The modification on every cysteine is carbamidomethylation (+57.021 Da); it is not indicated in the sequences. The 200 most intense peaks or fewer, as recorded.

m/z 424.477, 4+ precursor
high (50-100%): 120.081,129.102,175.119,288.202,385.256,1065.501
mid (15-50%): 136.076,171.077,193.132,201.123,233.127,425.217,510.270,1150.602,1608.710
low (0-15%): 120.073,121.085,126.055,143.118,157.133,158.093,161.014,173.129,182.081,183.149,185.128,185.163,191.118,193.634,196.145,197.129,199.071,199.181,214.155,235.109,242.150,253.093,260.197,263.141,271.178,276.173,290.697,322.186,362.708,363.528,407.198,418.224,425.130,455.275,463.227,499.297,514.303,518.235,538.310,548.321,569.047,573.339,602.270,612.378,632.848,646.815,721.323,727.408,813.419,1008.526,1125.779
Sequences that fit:
- ESEFKPLHDINPLR | 90%
Mods: none
Monoisotopic mass: 1693.8788 Da
Cleavages seen: 6 of 13
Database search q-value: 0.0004
Protein's organism: Pseudomonas aeruginosa
Precursor neutral mass: 1693.879 Da
Ions assigned: 175.119 y1, 288.202 y2, 385.256 y3, 193.132 y3^2, 499.297 y4, 612.378 y5, 727.408 y6, 158.093 y1-17, 271.178 y2-17, 199.071 b2-18, 813.419 b7-18, 1065.501 b9-18, 646.815 b11-18^2, 253.093 internal-HD, 463.227 internal-PLHD, 120.081 imm. F, 121.085 imm. F+i, 193.634 y3^2+i

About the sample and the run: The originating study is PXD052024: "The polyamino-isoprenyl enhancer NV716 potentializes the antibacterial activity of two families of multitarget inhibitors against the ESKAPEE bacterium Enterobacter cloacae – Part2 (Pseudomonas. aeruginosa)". The biological source of the sample is Pseudomonas aeruginosa BWHPSA046. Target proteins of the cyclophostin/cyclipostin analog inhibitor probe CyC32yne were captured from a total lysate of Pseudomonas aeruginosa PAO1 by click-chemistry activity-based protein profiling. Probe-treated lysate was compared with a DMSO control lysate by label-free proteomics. Sample details: strain: PAO1; material: total cell lysate; extract: streptavidin enrichment of desthiobiotin-clicked proteins. The enzyme used for digestion was trypsin. Run on Q Exactive Plus. Processing: isotope clusters collapsed and converted to charge 1; other peaks left as measured.